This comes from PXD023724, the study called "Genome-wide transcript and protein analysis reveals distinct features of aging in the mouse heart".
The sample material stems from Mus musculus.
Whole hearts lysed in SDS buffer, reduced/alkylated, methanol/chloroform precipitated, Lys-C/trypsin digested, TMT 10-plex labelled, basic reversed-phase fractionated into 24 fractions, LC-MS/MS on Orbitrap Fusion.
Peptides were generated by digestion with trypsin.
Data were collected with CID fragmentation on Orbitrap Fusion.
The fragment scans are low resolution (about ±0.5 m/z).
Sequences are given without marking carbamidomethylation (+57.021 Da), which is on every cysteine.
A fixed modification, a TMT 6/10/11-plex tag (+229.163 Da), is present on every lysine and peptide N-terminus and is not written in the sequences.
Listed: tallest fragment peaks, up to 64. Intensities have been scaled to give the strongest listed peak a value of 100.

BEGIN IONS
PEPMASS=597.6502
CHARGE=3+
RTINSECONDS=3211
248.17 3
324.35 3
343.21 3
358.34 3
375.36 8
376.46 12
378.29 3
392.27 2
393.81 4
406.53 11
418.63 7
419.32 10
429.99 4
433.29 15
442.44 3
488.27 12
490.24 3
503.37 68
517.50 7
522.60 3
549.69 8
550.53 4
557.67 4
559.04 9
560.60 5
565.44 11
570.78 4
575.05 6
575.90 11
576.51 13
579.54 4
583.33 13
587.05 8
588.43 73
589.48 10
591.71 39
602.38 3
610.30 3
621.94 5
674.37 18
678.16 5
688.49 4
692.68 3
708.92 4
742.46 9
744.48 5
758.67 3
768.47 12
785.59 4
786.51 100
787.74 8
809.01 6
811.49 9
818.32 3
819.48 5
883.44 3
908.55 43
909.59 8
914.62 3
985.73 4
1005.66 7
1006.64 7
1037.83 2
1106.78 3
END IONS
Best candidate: EASAPTPPHWLAER
How sure: confident, 99%
PTMs: only the fixed ones | Elemental formula: C78[13C]4H124N21[15N]O23 | Intensity explained: 67% | Bond coverage: 11 of 13 | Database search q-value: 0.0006 | Taxon: Mus musculus | Order not shown by the fragments: E1-S3
Fragment matches:
375.36,y3
406.53,y6++
433.29,b7-H2O++
442.44,b7++
488.27,y4
503.37,y8++
517.50,b3
588.43,b4
589.48,b4 M+1
591.71,precursor-H2O+++
602.38,y10++
674.37,y5
744.48,b12++
768.47,b6-H2O
786.51,b6
809.01,b13++
811.49,y6
883.44,b7
908.55,y7
909.59,y7 M+1
1005.66,y8
1106.78,y9